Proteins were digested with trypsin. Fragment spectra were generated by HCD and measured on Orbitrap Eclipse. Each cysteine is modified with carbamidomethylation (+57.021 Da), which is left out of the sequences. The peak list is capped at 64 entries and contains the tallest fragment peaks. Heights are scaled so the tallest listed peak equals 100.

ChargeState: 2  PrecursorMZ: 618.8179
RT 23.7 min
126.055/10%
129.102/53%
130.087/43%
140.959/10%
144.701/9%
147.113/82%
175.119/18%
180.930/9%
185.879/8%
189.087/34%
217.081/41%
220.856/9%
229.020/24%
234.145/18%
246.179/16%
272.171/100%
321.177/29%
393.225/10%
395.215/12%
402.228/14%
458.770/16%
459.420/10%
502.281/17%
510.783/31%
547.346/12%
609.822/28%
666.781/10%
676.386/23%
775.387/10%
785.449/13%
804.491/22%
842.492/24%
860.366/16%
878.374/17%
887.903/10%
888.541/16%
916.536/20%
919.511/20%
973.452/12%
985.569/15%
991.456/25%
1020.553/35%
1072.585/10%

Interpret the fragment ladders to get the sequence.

The precursor ion at m/z 618.8179 carries charge 2+, so its neutral mass is 1235.621 Da.

y ladder (C-terminus first), start = water + proton (19.018):
y1 147.113: +128.095 = K
y2 246.179: +99.066 = V
y? 547.346: +301.167 = residues not identified by this step
y? 676.386: +129.040 = E
y? 804.491: +128.105 = K
y? 919.511: +115.020 = D
y? 1020.553: +101.042 = T
From the last y ion to the intact peptide (MH+): 216.08 = a gap that fits D + T, or E + S (order open)

Here is the b series, read from the N-terminus and starting from a proton (1.007):
b2 217.081: +216.074 = a gap that fits D + T, or E + S (order open)
b? 878.374: +661.293 = residues not identified by this step
b? 991.456: +113.082 = L/I
From: last b ion; to: whole peptide (MH+ - H2O); difference: 227.16 = a gap that fits K + V (order open)

From b 878.374, y 547.346 and the neutral mass: 188.08 = a gap that fits S + T (order open)

The steps fix <216.074>TDKE<188.08>LVK, where a mass stands for residues that they leave open. Mass does not tell L from I, so L stands for either.

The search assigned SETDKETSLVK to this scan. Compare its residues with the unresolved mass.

Gap 216.074 -> SE (216.075)
Gap 188.08 -> TS (188.080)
Calculated mass 1235.625 Da; observed 1235.621 Da.

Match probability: 0.99
Labelled peaks: 147.113 is y1; 246.179 is y2; 547.346 is y5; 676.386 is y6; 804.491 is y7; 919.511 is y8; 1020.553 is y9; 510.783 is y9^2; 217.081 is b2; 878.374 is b8; 991.456 is b9; 129.102 is y1-H2O; 130.087 is y1-NH3; 860.366 is b8-H2O; 973.452 is b9-H2O; 189.087 is a2; 609.822 is p-H2O^2